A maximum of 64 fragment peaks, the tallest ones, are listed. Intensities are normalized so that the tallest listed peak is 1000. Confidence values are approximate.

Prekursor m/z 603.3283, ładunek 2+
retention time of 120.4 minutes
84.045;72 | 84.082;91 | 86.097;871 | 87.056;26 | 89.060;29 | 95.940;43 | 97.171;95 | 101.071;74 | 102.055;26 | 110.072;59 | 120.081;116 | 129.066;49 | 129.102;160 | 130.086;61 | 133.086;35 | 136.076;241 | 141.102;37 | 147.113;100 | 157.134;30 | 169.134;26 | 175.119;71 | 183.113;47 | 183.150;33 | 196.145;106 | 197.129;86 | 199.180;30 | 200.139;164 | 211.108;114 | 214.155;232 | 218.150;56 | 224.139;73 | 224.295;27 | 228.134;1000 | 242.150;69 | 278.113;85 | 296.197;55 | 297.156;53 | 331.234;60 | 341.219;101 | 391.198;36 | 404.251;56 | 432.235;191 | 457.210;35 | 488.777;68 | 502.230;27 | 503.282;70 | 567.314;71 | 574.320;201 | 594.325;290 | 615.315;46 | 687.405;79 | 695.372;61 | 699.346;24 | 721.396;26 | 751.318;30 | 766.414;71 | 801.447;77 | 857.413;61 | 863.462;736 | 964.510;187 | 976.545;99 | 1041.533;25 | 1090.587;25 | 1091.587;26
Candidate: QIYNLAGDIAK
Conf.: very high
Competing matches: none
Modified residues: none
Formula: C54H88N14O17
Error: -2.6 ppm
Cleavages seen: 8 of 10
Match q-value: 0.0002
Taxon: Drosophila melanogaster
Precursor neutral mass: 1204.642 Da
Order taken from the database: Q1-I2, G7-D8
Peak identities:
| m/z | ion |
|---|---|
| 86.097 | imm(L/I) |
| 594.325 | parent-18^2 |
| 136.076 | imm(Y) |
| 214.155 | a2 |
| 574.320 | y6 |
| 964.510 | y9 |
| 200.139 | y2-18 |
| 129.102 | y1-18 |
| 147.113 | y1 |
| 84.082 | imm(K-17) |
| 687.405 | y7 |
| 801.447 | y8 |
| 101.071 | a1 |
| 224.139 | b2-18 |
| 84.045 | imm(Q-17) |
| 503.282 | y5 |
| 242.150 | b2 |
| 130.086 | y1-17 |
| 857.413 | b8-18 |
| 331.234 | y3 |
| 218.150 | y2 |
| 615.315 | b5-17 |
| 391.198 | internal IYN |
| 502.230 | b4-17 |
| 87.056 | imm(N) |
| 1041.533 | b10-18 |

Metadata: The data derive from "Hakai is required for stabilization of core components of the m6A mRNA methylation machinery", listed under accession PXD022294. The sample was obtained from Drosophila melanogaster. Recorded for this sample: strain: S2R+; material: cells; genotype: control knockdown (lacZ dsRNA). The proteins were cleaved with trypsin. Fragmentation: HCD; instrument: Q Exactive Plus.